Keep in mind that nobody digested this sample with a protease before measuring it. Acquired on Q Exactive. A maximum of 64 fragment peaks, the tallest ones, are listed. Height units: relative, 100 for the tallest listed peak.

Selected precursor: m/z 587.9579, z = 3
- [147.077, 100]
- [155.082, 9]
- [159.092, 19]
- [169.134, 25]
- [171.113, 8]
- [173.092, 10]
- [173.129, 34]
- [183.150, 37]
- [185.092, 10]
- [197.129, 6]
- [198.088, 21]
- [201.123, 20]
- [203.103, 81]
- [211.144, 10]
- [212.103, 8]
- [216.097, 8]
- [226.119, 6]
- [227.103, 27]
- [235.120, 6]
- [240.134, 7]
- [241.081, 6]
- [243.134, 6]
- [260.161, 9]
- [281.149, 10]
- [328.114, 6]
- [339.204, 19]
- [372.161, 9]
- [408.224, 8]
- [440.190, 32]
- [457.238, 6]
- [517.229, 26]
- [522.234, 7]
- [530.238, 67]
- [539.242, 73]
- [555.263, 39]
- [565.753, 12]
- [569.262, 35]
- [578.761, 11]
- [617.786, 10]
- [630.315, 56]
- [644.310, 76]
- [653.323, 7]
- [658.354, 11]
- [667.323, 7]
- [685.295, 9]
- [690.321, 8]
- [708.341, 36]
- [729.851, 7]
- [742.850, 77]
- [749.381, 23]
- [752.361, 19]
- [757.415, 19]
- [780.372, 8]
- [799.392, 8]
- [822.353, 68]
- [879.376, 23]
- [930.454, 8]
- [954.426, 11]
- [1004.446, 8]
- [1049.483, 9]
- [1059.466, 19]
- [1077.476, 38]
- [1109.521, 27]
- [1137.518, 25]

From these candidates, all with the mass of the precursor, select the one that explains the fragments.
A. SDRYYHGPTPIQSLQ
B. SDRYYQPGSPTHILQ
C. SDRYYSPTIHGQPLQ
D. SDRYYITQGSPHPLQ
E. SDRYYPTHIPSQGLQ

A (SDRYYHGPTPIQSLQ). How many b and y ions does each candidate match? 11 for A, 4 for B, 4 for C, 4 for D and 4 for E.

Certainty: 99%
Peak identities:
* 147.077 = y1
* 155.082 = int GP
* 173.129 = int SL-CO
* 183.150 = int PI-CO
* 198.088 = int QS-H2O
* 201.123 = int SL
* 211.144 = int PI
* 216.097 = int QS
* 243.134 = y2-NH3
* 260.161 = y2
* 339.204 = int PIQ
* 440.190 = b7++
* 457.238 = y4-H2O
* 522.234 = b4
* 530.238 = b9-H2O++
* 539.242 = b9++
* 578.761 = b10-H2O++
* 644.310 = b11++
* 685.295 = b5
* 708.341 = b12++
* 742.850 = b13-H2O++
* 799.392 = b14-H2O++
* 822.353 = b6
* 879.376 = b7
* 1049.483 = a9
* 1059.466 = b9-H2O
* 1077.476 = b9